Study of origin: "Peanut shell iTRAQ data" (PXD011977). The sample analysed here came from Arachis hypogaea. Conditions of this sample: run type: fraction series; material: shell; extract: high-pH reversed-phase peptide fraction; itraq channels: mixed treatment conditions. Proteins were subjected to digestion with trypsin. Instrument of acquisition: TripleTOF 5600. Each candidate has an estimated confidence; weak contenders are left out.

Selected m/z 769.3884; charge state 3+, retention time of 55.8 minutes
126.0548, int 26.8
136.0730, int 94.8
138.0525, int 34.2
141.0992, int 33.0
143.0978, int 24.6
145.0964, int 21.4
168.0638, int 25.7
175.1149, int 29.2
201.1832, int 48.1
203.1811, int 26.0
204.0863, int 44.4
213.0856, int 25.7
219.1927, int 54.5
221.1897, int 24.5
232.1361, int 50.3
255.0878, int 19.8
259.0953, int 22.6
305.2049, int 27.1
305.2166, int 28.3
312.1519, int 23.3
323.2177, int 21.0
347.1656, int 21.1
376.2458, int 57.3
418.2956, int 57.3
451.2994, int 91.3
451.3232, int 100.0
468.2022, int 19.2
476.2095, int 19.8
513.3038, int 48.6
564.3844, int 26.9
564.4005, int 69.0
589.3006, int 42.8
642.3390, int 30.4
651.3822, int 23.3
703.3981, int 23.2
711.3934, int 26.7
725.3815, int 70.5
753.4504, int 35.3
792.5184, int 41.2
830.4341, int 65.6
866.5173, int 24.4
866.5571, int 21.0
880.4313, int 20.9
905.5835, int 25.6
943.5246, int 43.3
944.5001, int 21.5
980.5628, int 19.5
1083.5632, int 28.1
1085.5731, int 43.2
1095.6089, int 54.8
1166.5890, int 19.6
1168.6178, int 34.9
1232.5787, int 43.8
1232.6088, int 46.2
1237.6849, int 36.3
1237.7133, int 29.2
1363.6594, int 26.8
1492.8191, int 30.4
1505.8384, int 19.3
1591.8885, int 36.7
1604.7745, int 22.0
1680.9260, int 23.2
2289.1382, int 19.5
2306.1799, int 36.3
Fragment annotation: {"y2 +GR": 232.1361, "y3 +D": 347.1656, "y4 +E": 476.2095, "y5 +L": 589.3006, "y7 +QI": 830.4341, "y8 +L": 943.5246, "b1 +[+304.2054]-A": 376.2458, "b2 +H": 513.3038, "b4 +PD": 725.3815, "b7 +VFN": 1085.5731, "b8 +M[+15.9949]": 1232.6088, "b9 +M": 1363.6594, "b11 +LQ": 1604.7745, "int(PDV)": 312.1519}
Likeliest peptide: [+304.2054]-AHPDVFNM[+15.9949]MLQILEDGR, 65%; or [+304.2054]-AHPDVFNMM[+15.9949]LQILEDGR, 35%